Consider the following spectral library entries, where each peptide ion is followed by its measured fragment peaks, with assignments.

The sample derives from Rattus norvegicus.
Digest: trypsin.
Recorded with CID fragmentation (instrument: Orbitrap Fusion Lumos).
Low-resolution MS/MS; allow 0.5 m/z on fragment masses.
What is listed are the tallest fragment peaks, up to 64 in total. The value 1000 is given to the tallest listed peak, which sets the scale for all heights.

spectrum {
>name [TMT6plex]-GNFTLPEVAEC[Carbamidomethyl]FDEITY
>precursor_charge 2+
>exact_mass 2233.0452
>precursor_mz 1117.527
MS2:
548.24 (31) = b3, 616.43 (45), 649.40 (127) = b4, 650.31 (36) = b4 M+1, 734.42 (27) = a5, 744.44 (40) = b5-H2O
752.30 (40), 761.53 (33), 762.45 (1000) = b5, 763.45 (462) = b5 M+1, 865.41 (33), 873.61 (31)
911.47 (40), 920.31 (138), 947.38 (35) = y7, 948.40 (90), 967.74 (37), 976.93 (332)
988.55 (61) = b7, 996.76 (28), 1018.36 (79), 1021.48 (35), 1027.46 (410), 1028.60 (27)
1051.33 (34), 1062.77 (30), 1076.47 (82) = y8, 1077.47 (142), 1078.52 (76), 1087.62 (332) = b8
1088.67 (161) = b8 M+1, 1089.77 (41), 1091.09 (42), 1097.08 (38), 1099.87 (116), 1100.67 (42)
1147.50 (70) = y9, 1148.48 (98), 1158.73 (134) = b9, 1159.73 (90) = b9 M+1, 1166.10 (30), 1190.53 (77)
1191.54 (79), 1204.79 (30), 1239.98 (48), 1246.66 (32) = y10, 1274.02 (36), 1287.75 (87) = b10
1288.75 (90), 1291.57 (66), 1292.63 (92), 1340.05 (33), 1368.79 (50), 1426.21 (37)
1447.88 (28) = b11, 1448.82 (29) = b11 M+1, 1472.69 (459) = y12, 1473.72 (648), 1474.86 (54), 1585.71 (29) = y13
1586.72 (51), 1595.83 (47), 1598.68 (39), 1630.85 (51)
}
Match confidence: 99%

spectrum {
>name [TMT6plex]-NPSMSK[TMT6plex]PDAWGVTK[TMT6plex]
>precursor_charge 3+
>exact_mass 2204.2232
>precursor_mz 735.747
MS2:
230.22 (31), 316.23 (16), 344.24 (80) = b1, 376.29 (25) = y1, 416.22 (27), 463.25 (13)
477.34 (48) = y2, 538.28 (17), 552.52 (132) = b6++, 576.38 (21) = y3, 609.71 (15), 633.40 (103) = y4
634.38 (21) = y4 M+1, 649.75 (32), 657.68 (22), 658.54 (1000) = b8++, 659.83 (22), 684.12 (20)
693.77 (61) = b9++, 694.51 (28), 704.06 (15), 715.26 (15), 720.44 (18), 721.25 (21)
724.30 (19), 726.98 (15), 730.15 (42), 754.86 (13), 773.14 (45), 774.13 (28)
787.13 (86) = b10++, 815.72 (36) = b11++, 819.52 (38) = y5, 820.48 (18) = y5 M+1, 839.74 (19), 865.16 (43) = b12++
883.24 (20), 889.59 (13), 890.53 (382) = y6, 891.53 (146) = y6 M+1, 892.53 (12), 915.71 (20)
922.86 (13), 924.79 (12), 931.77 (339) = y13++, 932.54 (42), 942.55 (17), 956.49 (13)
972.53 (27), 973.52 (12), 980.07 (15), 988.80 (91), 1008.53 (16), 1016.95 (23)
1017.66 (26), 1024.81 (50), 1025.89 (328), 1026.68 (163), 1102.64 (60) = y8, 1103.61 (49)
1160.62 (15), 1161.64 (17), 1315.90 (18), 1316.92 (13)
}
Match confidence: 99%

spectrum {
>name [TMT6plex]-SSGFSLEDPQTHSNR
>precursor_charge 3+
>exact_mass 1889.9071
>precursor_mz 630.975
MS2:
226.16 (44), 362.87 (32), 367.15 (95), 376.20 (76), 381.85 (42), 395.74 (36)
402.63 (65), 411.22 (120) = y7-H2O++, 411.85 (41), 420.30 (901) = y7++, 469.02 (69), 477.79 (190) = y8++ or y12+++
513.21 (121) = y4, 517.63 (33), 548.13 (47), 549.28 (201), 554.49 (36), 555.14 (647)
560.39 (37), 576.84 (31), 578.36 (31), 588.57 (34), 597.47 (30), 598.98 (120) = y10++
599.96 (37), 606.64 (1000), 607.56 (55), 608.53 (96), 609.46 (43), 611.04 (230)
614.30 (241) = y5, 615.26 (64) = y5 M+1, 616.14 (40), 618.96 (97), 619.61 (124), 622.06 (79)
625.34 (447) = parent-H2O+++, 626.06 (87), 677.34 (123) = b5-H2O, 690.31 (30), 695.37 (117) = b5, 696.19 (33) = b5 M+1
742.36 (57) = y6, 756.35 (63), 758.42 (63) = b12++, 761.37 (70), 764.69 (31), 788.97 (67)
790.01 (58), 792.61 (31), 801.70 (42), 808.43 (137) = b6, 839.44 (274) = y7, 858.71 (63)
859.42 (134), 867.57 (60), 937.50 (295) = b7, 938.50 (38) = b7 M+1, 954.45 (86) = y8, 955.44 (30) = y8 M+1
1052.52 (651) = b8, 1053.57 (104) = b8 M+1, 1083.41 (38) = y9, 1104.22 (31)
}
Match confidence: 99%